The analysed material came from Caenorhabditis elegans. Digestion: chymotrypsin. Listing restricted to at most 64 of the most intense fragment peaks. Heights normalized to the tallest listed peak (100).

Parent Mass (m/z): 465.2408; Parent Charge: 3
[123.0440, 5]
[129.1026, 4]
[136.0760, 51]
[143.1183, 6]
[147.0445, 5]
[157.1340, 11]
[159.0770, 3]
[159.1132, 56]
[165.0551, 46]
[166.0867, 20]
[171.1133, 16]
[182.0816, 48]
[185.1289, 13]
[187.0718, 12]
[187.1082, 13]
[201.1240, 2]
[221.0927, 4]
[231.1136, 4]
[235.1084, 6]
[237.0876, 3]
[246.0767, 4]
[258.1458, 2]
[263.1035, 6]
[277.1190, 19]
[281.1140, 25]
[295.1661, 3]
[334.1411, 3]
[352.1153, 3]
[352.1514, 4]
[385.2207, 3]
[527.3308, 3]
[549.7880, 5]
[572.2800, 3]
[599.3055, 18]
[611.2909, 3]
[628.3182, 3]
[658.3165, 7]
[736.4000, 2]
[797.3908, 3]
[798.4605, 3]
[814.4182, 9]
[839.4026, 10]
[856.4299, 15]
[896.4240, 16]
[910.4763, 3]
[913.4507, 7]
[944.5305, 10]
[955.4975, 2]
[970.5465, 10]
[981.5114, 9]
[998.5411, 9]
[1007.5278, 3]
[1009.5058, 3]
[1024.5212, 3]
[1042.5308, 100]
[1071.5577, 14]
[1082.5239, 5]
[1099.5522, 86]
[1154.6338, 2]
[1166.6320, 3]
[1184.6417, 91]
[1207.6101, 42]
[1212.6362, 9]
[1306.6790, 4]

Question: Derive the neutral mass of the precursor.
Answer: Subtract 1.00728 from the m/z and multiply the result by 3: 1392.701 Da.

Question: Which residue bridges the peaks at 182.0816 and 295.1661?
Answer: Gap 113.0845: leucine or isoleucine (L/I), residue mass 113.0841.

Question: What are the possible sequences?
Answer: SVAERDRLDGLY (0.99)

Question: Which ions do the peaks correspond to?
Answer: 136.0760 Y immonium; 143.1183 internal VA-CO; 159.1132 a2+; 171.1133 internal VA; 182.0816 y1+; 187.1082 b2+; 258.1458 b3+; 295.1661 y2+; 385.2207 internal DRL; 658.3165 b6+; 736.4000 y6+; 797.3908 b7-NH3+; 814.4182 b7+; 910.4763 b8-NH3+; 1007.5278 y8+; 1024.5212 b9-H2O+; 1042.5308 b9+; 1071.5577 a10+; 1082.5239 b10-NH3+; 1099.5522 b10+; 1184.6417 a11+; 1207.6101 y10+; 1212.6362 b11+; 1306.6790 y11+

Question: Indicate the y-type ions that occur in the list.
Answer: y1, y2, y6, y8, y10 and y11.